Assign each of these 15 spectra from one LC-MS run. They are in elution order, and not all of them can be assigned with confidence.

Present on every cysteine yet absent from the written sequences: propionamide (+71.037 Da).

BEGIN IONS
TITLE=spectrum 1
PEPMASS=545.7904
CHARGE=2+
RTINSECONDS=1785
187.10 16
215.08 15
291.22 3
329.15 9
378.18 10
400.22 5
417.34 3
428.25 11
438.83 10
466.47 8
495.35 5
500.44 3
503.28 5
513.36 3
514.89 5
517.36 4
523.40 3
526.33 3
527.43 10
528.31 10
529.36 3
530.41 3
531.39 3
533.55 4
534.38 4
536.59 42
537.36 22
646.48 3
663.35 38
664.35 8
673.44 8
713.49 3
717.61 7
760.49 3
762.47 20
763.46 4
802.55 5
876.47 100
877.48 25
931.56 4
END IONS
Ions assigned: 291.22 is y3 +GSK, 378.18 is y4 +S, 663.35 is y7 +N[+0.9840]GI, 762.47 is y8 +V, 876.47 is y9 +N, 438.83 is y9^2, 495.35 is y10^2 +L, 215.08 is b2 +TL, 329.15 is b3 +N, 428.25 is b4 +V, 713.49 is b7 +N[+0.9840]GI, 526.33 is b5-NH3, 187.10 is a2, 400.22 is a4, 536.59 is prec-H2O^2, 664.35 is y7 M+1, 763.46 is y8 M+1, 877.48 is y9 M+1
Candidate peptides: {"TLNVN[+0.9840]GISGSK": 0.98}
Intensity explained: 73% | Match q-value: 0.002 | Measured neutral mass: 1089.566 Da

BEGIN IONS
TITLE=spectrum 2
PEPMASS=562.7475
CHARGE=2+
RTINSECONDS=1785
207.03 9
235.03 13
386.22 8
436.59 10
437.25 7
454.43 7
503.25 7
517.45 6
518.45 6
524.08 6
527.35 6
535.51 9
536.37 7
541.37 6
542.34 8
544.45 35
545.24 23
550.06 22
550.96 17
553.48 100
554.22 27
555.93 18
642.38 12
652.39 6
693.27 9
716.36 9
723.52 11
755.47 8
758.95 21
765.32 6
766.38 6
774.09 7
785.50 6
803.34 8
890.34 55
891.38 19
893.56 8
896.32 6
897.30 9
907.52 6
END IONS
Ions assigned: 716.36 is y6, 803.34 is y7 +S, 890.34 is y8 +S, 235.03 is b2 +YA, 785.50 is y7-H2O, 207.03 is a2, 891.38 is y8 M+1
Candidate peptides: {"YASSYSFN[+0.9840]GK": 0.75}
Measured neutral mass: 1123.480 Da

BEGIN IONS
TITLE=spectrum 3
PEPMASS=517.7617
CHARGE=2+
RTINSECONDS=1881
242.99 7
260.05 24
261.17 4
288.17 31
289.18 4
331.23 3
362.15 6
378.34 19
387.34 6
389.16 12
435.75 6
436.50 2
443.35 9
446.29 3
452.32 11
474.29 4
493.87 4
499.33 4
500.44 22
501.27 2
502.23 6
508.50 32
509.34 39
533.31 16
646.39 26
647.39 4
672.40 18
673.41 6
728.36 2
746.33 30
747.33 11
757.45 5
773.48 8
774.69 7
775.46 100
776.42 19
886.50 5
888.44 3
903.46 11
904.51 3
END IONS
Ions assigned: 331.23 is y3 +AIK, 446.29 is y4 +D, 533.31 is y5 +S, 646.39 is y6 +I, 775.46 is y7 +Q[+0.9840], 903.46 is y8 +Q, 452.32 is y8^2, 260.05 is b2 +MQ, 389.16 is b3 +Q[+0.9840], 502.23 is b4 +I, 888.44 is b8, 886.50 is y8-NH3, 443.35 is y8-H2O^2, 242.99 is b2-NH3, 474.29 is a4, 508.50 is prec-H2O^2, 647.39 is y6 M+1, 776.42 is y7 M+1, 904.51 is y8 M+1
Candidate peptides: {"MQQ[+0.9840]ISDAIK": 0.75, "MQ[+0.9840]QISDAIK": 0.20}
The site of the modification is ambiguous.
Measured neutral mass: 1033.509 Da

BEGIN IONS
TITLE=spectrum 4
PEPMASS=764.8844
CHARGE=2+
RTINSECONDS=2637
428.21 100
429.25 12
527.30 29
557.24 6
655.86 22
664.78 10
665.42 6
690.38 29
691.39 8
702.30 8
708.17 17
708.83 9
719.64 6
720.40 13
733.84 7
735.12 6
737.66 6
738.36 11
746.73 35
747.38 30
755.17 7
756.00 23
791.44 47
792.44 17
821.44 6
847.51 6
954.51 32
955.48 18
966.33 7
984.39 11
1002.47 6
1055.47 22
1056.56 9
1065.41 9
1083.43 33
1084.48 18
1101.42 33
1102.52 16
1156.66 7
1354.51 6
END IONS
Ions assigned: 428.21 is y4, 527.30 is y5 +V, 690.38 is y6 +Y, 791.44 is y7 +T, 954.51 is y8 +Y, 1055.47 is y9 +T, 1156.66 is y10 +T, 664.78 is y12^2 +N[+0.9840]G, 708.83 is y13^2 +S, 738.36 is b7, 1002.47 is b9 +TY, 1101.42 is b10 +V, 1354.51 is b13 +PGV, 655.86 is y12-H2O^2, 557.24 is b6-H2O, 720.40 is b7-H2O, 821.44 is b8-H2O, 984.39 is b9-H2O, 1083.43 is b10-H2O, 756.00 is prec-H2O^2, 429.25 is y4 M+1, 691.39 is y6 M+1, 792.44 is y7 M+1, 955.48 is y8 M+1, 1056.56 is y9 M+1, 1102.52 is b10 M+1
Candidate peptides: {"LSN[+0.9840]GTTYTYVPGVR": 0.95}
Intensity explained: 76% | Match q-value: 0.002 | Measured neutral mass: 1527.754 Da

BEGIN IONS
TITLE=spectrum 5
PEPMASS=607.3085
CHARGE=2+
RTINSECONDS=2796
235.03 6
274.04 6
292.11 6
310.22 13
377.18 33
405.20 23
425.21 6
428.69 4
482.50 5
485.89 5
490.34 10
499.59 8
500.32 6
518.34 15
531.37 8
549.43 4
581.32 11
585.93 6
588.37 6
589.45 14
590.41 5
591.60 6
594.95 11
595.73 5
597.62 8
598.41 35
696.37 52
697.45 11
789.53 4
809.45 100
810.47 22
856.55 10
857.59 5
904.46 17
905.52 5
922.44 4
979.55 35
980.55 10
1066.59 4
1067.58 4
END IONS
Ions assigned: 310.22 is y2 +YK, 425.21 is y3 +D, 581.32 is y5 +GV, 696.37 is y6 +N[+0.9840], 809.45 is y7 +I, 922.44 is y8 +I, 979.55 is y9 +G, 1066.59 is y10 +S, 235.03 is b2 +FS, 405.20 is b4 +GI, 518.34 is b5 +I, 789.53 is b8 +N[+0.9840]GV, 904.46 is b9 +D, 1067.58 is b10 +Y, 274.04 is b3-H2O, 500.32 is b5-H2O, 377.18 is a4, 490.34 is y9^2 or a5, 598.41 is prec-H2O^2, 697.45 is y6 M+1, 810.47 is y7 M+1, 980.55 is y9 M+1
Candidate peptides: {"FSGIIN[+0.9840]GVDYK": 0.99}
Intensity explained: 78% | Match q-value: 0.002 | Measured neutral mass: 1212.602 Da

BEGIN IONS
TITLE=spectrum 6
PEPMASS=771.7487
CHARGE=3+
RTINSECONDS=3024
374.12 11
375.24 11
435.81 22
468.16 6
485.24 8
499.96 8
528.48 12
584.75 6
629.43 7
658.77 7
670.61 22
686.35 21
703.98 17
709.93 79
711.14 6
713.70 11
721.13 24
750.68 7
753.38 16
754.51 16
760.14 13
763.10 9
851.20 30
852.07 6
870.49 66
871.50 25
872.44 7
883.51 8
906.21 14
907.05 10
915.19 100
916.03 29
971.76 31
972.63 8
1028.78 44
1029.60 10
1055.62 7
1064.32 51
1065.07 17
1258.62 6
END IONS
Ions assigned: 629.43 is y11^2, 851.20 is y15^2, 870.49 is b16^2, 906.21 is b17^2 +A, 485.24 is y4-H2O
Candidate peptides: {"N[+0.9840]PGVMLCVLGLEKDVVAQISR": 0.55}
Measured neutral mass: 2312.224 Da

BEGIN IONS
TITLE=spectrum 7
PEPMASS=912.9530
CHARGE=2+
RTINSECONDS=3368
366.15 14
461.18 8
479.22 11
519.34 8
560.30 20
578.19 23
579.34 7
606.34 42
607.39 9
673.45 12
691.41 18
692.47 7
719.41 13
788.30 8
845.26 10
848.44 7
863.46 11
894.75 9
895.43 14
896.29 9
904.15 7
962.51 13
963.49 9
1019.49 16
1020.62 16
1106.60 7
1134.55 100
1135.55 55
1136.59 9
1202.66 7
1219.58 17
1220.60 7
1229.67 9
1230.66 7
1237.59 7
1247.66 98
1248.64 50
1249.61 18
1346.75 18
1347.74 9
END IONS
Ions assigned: 519.34 is y5, 606.34 is y6 +S, 719.41 is y7 +I, 848.44 is y8 +E, 962.51 is y9 +N, 1019.49 is y10 +G, 1134.55 is y11 +N[+0.9840], 1247.66 is y12 +L, 1346.75 is y13 +V, 366.15 is b3 +SYD, 479.22 is b4 +L, 578.19 is b5 +V, 691.41 is b6 +L, 863.46 is b8 +N[+0.9840]G, 1106.60 is b10 +NE, 1219.58 is b11 +I, 1229.67 is y12-H2O, 461.18 is b4-H2O, 560.30 is b5-H2O, 673.45 is b6-H2O, 788.30 is b7-H2O, 1202.66 is b11-NH3, 904.15 is prec-H2O^2, 579.34 is b5 M+1, 607.39 is y6 M+1, 692.47 is b6 M+1, 963.49 is y9 M+1, 1135.55 is y11 M+1, 1220.60 is b11 M+1, 1248.64 is y12 M+1, 1347.74 is y13 M+1
Candidate peptides: {"SYDLVLN[+0.9840]GNEISSGSIR": 0.95}
Intensity explained: 87% | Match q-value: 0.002 | Measured neutral mass: 1823.891 Da

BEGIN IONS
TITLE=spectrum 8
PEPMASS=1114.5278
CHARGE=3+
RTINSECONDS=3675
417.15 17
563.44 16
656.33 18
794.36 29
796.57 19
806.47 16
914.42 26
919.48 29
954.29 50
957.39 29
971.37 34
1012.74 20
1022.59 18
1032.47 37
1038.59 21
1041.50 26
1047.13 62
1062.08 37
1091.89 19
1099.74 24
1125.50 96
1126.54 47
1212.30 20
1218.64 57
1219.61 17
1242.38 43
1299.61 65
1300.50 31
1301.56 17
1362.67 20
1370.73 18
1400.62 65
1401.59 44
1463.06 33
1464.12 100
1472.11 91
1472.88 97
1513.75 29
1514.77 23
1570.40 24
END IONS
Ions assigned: 417.15 is y3 +NQR, 794.36 is y6 +FDD, 957.39 is y7 +Y, 1125.50 is y9 +PA, 563.44 is y9^2, 1299.61 is y10 +C, 1400.62 is y11 +T, 1513.75 is y12 +I, 1062.08 is y18^2, 919.48 is b8, 1032.47 is b9 +L, 1218.64 is b11 +GE, 914.42 is b17^2, 971.37 is b18^2 +I, 1463.06 is b26^2, 1012.74 is b19-H2O^2, 1099.74 is b20-H2O^2, 1219.61 is b11 M+1, 1300.50 is y10 M+1, 1401.59 is y11 M+1, 1514.77 is y12 M+1
Candidate peptides: {"IKQDAEAYLGEPVNEAVITCPAYFDDNQR at M+1": 0.75, "IKQDAEAYLGEPVN[+0.9840]EAVITCPAYFDDNQR": 0.10}
Either deamidation, or the instrument picked a heavier isotope.
Measured neutral mass: 3340.562 Da (M+1 peak)

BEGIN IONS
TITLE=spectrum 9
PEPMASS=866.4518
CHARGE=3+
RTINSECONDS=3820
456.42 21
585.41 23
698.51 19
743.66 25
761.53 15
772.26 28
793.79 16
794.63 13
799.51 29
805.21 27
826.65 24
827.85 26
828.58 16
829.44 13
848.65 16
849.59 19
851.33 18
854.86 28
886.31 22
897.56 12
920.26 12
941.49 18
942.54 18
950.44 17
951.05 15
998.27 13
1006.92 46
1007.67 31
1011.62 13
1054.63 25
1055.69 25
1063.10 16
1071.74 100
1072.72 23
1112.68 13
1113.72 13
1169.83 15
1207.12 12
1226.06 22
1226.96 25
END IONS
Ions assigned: 456.42 is y4, 585.41 is y5 +E, 698.51 is y6 +I, 826.65 is y7 +Q, 897.56 is y8 +A, 1113.72 is y10 +TN[+0.9840], 1207.12 is y21^2, 941.49 is b8, 1054.63 is b9 +L, 793.79 is b14^2, 950.44 is b17^2 +N[+0.9840]AQ, 1006.92 is b18^2 +I, 1071.74 is b19^2 +E, 1169.83 is b21^2 +PV, 1226.06 is b22^2 +L, 998.27 is b18-H2O^2
Candidate peptides: {"IAPMEHVYLGPEFTN[+0.9840]AQIEPVLK": 0.30}
Measured neutral mass: 2596.334 Da

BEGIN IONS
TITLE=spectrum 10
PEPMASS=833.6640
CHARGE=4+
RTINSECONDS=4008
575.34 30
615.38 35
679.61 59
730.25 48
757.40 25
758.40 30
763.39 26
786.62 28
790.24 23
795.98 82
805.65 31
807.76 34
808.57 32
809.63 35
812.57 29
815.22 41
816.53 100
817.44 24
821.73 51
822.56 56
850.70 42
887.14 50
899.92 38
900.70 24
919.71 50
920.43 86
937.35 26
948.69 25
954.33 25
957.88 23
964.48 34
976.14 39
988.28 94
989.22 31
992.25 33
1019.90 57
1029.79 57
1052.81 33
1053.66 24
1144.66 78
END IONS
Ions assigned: 575.34 is y5, 786.62 is y14^2, 899.92 is y16^2 +VQ, 805.65 is y22^3, 937.35 is b19^2, 988.28 is b20^2 +T, 758.40 is b16-H2O^2
Candidate peptides: {"NGN[+0.9840]GVSDSGEALSGWTVQITKPDQSQVSVLTR": 0.40, "N[+0.9840]GNGVSDSGEALSGWTVQITKPDQSQVSVLTR": 0.35}
The site of the modification is ambiguous.
Measured neutral mass: 3330.627 Da

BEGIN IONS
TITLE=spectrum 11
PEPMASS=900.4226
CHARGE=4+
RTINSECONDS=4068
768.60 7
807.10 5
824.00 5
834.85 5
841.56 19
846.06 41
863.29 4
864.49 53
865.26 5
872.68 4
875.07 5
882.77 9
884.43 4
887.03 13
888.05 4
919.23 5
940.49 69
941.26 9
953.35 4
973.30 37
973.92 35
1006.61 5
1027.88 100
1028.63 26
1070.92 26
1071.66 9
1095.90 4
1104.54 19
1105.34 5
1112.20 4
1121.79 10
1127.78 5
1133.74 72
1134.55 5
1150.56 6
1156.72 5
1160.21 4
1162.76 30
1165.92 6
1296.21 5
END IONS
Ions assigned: 864.49 is y21^3, 940.49 is y23^3 +VE, 973.30 is y24^3 +V, 1027.88 is y25^3 +Y, 1070.92 is y26^3 +E, 1104.54 is y27^3 +T
Candidate peptides: {"LSSTEYVVEGDDLHFVNNPAM[+15.9949]QQFWDDIRR at M+1": 0.25, "LSSTEYVVEGDDLHFVNN[+0.9840]PAM[+15.9949]QQFWDDIRR": 0.05}
Either deamidation, or the instrument picked a heavier isotope.
Measured neutral mass: 3597.661 Da (M+1 peak)

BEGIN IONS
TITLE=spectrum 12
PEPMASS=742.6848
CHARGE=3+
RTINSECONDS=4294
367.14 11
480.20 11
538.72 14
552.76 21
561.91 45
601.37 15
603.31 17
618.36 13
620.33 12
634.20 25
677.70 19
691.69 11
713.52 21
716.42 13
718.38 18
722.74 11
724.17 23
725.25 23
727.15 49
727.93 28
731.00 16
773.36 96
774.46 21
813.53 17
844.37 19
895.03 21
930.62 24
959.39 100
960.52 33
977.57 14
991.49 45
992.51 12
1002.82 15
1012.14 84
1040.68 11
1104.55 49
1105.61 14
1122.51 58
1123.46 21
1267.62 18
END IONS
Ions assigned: 367.14 is y3 +YGK, 601.37 is y5 +YA, 773.36 is y7 +N[+0.9840]G, 959.39 is y8 +W, 480.20 is y8^2, 1122.51 is y9 +Y, 561.91 is y9^2, 618.36 is y10^2 +I, 691.69 is y11^2 +F, 844.37 is b8, 991.49 is b9 +F, 1104.55 is b10 +I, 552.76 is b10^2, 1267.62 is b11 +Y, 634.20 is b11^2, 727.15 is b12^2 +W, 813.53 is b14^2 +N[+0.9840]G, 895.03 is b15^2 +Y, 930.62 is b16^2 +A, 1012.14 is b17^2 +Y, 1040.68 is b18^2 +G, 718.38 is b12-H2O^2, 774.46 is y7 M+1, 960.52 is y8 M+1, 992.51 is b9 M+1, 1105.61 is b10 M+1, 1123.46 is y9 M+1
Candidate peptides: {"ADKDLSDVFIYWN[+0.9840]GYAYGK": 0.95}
Intensity explained: 79% | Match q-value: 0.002 | Measured neutral mass: 2225.033 Da

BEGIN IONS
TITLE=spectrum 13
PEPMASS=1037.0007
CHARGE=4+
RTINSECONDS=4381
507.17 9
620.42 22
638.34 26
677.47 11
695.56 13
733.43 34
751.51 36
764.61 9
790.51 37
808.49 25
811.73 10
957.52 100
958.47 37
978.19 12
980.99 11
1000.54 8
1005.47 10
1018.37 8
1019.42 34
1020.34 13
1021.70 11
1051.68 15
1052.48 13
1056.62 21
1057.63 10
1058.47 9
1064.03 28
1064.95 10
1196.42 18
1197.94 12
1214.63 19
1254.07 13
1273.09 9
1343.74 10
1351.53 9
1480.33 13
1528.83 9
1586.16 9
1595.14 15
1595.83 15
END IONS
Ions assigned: 957.52 is y9, 1056.62 is y10 +V, 1254.07 is y23^2, 1051.68 is b10, 1214.63 is b11 +Y, 1595.14 is b29^2, 958.47 is y9 M+1, 1057.63 is y10 M+1
Candidate peptides: {"IQYSTDNGATYPNTIVSNLNNTGTYSWLVPDNPSQTAK": 0.60}
Measured neutral mass: 4143.974 Da

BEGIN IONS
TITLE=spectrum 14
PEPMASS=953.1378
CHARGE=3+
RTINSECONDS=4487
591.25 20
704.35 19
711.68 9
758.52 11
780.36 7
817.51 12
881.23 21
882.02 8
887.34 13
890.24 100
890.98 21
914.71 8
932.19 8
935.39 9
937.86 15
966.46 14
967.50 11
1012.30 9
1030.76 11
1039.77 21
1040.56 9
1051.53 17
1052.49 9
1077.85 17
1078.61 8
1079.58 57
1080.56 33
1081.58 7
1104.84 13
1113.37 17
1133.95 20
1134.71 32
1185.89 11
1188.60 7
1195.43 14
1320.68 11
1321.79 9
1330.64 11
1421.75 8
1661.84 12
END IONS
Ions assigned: 591.25 is y5, 704.35 is y6 +I, 817.51 is y7 +I, 1051.53 is y9 +SF, 1320.68 is y12 +PTA, 1421.75 is y13 +T, 711.68 is y13^2, 890.24 is y16^2 +PLM[+15.9949], 1039.77 is y19^2 +GEL, 1113.37 is y20^2 +F, 780.36 is b6, 966.46 is b8 +GE, 1079.58 is b9 +L, 1077.85 is b19^2, 1133.95 is b20^2 +I, 1030.76 is y19-H2O^2, 1012.30 is b18-H2O^2, 1052.49 is y9 M+1, 1080.56 is b9 M+1, 1321.79 is y12 M+1
Candidate peptides: {"IQEVYFGELPLM[+15.9949]TPTASFIIN[+0.9840]GDER": 0.85}
Intensity explained: 63% | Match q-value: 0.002 | Measured neutral mass: 2856.392 Da

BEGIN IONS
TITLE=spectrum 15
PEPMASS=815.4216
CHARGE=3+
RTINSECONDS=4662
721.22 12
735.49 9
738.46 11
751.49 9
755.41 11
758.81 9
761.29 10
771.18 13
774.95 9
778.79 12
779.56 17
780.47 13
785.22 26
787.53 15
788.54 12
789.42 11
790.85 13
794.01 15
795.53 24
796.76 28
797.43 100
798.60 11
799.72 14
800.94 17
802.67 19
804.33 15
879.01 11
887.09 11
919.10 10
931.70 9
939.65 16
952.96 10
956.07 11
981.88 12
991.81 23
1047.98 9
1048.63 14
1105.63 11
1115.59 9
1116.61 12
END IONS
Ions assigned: 738.46 is y6, 1115.59 is y9 +DYV
Candidate peptides: {"FSPIEDVWLQ[+0.9840]LDYVYLLMAK": 0.35, "FSPIEDVWLQLDYVYLLMAK at M+1": 0.05}
Either deamidation, or the instrument picked a heavier isotope.
Measured neutral mass: 2443.243 Da

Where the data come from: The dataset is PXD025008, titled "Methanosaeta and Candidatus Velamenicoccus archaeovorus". Conditions of this sample: run type: fraction series; organism: Methanosaeta and Candidatus Velamenicoccus archaeovorus (enrichment culture); material: cells; medium: methanogenic medium with limonene as carbon source; fraction: gel slice 02. Digestion protease: trypsin. The fragmentation method was CID, and the measurements were made on LTQ Orbitrap Velos. Expect fragment mass errors of up to 0.5 m/z.